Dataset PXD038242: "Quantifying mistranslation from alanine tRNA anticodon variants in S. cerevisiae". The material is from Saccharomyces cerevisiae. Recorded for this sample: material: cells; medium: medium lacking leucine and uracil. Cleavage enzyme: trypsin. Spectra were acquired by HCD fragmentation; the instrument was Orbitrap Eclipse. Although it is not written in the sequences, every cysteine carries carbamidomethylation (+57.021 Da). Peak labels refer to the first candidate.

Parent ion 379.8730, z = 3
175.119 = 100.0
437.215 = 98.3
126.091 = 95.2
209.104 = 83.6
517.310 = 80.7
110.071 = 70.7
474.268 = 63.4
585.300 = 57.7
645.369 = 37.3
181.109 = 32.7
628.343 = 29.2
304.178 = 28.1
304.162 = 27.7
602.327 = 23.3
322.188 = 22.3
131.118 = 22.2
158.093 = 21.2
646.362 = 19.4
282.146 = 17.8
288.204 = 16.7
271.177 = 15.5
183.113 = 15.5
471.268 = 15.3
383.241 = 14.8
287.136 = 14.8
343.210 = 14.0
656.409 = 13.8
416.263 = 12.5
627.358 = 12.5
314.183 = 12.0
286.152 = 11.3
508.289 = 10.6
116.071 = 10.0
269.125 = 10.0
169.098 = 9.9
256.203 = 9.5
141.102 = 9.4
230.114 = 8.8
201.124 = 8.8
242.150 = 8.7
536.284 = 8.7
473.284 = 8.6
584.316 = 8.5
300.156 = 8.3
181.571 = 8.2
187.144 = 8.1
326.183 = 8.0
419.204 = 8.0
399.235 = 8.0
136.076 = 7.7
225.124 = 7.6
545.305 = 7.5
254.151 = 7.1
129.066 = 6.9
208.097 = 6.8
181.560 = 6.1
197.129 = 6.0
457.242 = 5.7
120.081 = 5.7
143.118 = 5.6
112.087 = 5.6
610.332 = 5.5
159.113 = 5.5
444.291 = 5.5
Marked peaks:
175.119 y1 +R
304.162 y2 +E
474.268 y3 +K[Acetyl]
602.327 y4 +Q
209.104 b2 +HA
322.188 b3 +L
437.215 b4 +D
536.284 b5 +V
158.093 y1-NH3
286.152 y2-H2O
287.136 y2-NH3
457.242 y3-NH3
584.316 y4-H2O
585.300 y4-NH3
304.178 b3-H2O
419.204 b4-H2O
181.109 a2
508.289 a5
282.146 internal K[Acetyl]E-H2O
300.156 internal K[Acetyl]E
110.071 immonium H
112.087 immonium R-NH3
126.091 immonium K(ac)-NH3
143.118 immonium K(ac)
Proposed peptide: HALDVQK[Acetyl]ER
Probability: 0.99
Also possible: nothing close
Calculated monoisotopic mass: 1136.5938 Da
Precursor mass error: +2.9 ppm
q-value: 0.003
Source protein: Mannan polymerase complexes subunit MNN9 (MNN9, P39107)
Protein positions: 201-209
Measured neutral mass: 1136.597 Da
Order taken from the database: H1-A2